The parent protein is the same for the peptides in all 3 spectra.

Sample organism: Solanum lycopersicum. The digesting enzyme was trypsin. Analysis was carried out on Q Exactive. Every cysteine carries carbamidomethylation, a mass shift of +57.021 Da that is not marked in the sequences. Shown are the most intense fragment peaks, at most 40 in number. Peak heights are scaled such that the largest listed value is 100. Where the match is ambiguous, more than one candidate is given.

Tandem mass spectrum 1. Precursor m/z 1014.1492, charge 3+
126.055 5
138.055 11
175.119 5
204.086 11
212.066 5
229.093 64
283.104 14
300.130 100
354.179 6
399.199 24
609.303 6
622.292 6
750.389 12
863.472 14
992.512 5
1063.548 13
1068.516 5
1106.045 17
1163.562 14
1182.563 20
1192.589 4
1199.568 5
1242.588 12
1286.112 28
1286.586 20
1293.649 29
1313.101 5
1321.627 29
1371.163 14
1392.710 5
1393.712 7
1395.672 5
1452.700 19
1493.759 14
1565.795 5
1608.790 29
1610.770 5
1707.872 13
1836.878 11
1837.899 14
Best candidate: NNAVASSADSSSIEVDTVTEAELKENGFR
Conf.: near certain
Peak annotations: 175.12: y1+, 622.29: y5+, 750.39: y6+, 863.47: y7+, 992.51: y8+, 1063.55: y9+, 1192.59: y10+, 1293.65: y11+, 1392.71: y12+, 1493.76: y13+, 1608.79: y14+, 1707.87: y15+, 1836.88: y16+, 1106.05: y20++, 1163.56: y21++, 1242.59: y23++, 1286.11: y24++, 1321.63: y25++, 1371.16: y26++, 229.09: b2+, 300.13: b3+, 399.20: b4+, 1313.10: y25-NH3++, 212.07: b2-NH3+, 283.10: b3-NH3+, 1393.71: y12+ isotope

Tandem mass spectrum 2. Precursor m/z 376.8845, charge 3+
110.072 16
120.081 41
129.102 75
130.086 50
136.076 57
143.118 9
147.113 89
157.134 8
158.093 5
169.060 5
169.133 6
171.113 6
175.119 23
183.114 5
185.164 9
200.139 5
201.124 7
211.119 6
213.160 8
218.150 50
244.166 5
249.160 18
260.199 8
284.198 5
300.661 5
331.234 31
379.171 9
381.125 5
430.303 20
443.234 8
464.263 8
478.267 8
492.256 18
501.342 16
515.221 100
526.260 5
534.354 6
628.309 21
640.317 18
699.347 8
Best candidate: ARDGDIAVIAK
Conf.: near certain
Peak annotations: 147.11: y1+, 218.15: y2+, 331.23: y3+, 430.30: y4+, 501.34: y5+, 515.22: b5+, 628.31: b6+, 699.35: b7+, 129.10: y1-H2O+, 130.09: y1-NH3+, 200.14: y2-H2O+, 201.12: y2-NH3+, 211.12: b2-NH3+, 143.12: AV-CO internal, 171.11: AV internal, 185.16: VI-CO internal, 213.16: VI internal, 284.20: IAV internal

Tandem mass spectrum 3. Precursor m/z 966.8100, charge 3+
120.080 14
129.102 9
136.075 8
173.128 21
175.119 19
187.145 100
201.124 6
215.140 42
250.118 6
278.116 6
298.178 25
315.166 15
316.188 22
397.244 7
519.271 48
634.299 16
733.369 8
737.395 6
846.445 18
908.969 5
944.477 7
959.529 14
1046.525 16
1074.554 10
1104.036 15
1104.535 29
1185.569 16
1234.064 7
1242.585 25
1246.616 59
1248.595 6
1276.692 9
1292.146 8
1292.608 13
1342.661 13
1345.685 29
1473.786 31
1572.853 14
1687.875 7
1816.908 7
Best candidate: TITVNYDGFAEDVKVGDDLLVDGGMVR
Conf.: near certain
Peak annotations: 175.12: y1+, 519.27: y5+, 634.30: y6+, 733.37: y7+, 846.45: y8+, 959.53: y9+, 1074.55: y10+, 1246.62: y12+, 1345.69: y13+, 1473.79: y14+, 737.40: y14++, 1572.85: y15+, 1687.88: y16+, 1816.91: y17+, 908.97: y17++, 944.48: y18++, 1046.53: y20++, 1104.04: y21++, 1185.57: y22++, 1242.59: y23++, 1292.15: y24++, 1342.66: y25++, 215.14: b2+, 316.19: b3+, 1234.06: y23-NH3++, 298.18: b3-H2O+, 397.24: b4-H2O+, 187.15: a2+, 173.13: TV-CO internal, 201.12: TV internal, 250.12: NY-CO internal, 278.12: NY internal, 315.17: TVN internal, 120.08: Imm-F, 136.08: Imm-Y, 1104.54: y21++ isotope

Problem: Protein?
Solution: Pyruvate kinase (LOC101261160, A0A3Q7I8G1).

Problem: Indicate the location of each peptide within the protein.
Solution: NNAVASSADSSSIEVDTVTEAELKENGFR (83-111), TITVNYDGFAEDVKVGDDLLVDGGMVR (218-244), ARDGDIAVIAK (331-341).

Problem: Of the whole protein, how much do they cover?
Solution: 11% of the sequence (67 out of 593 residues).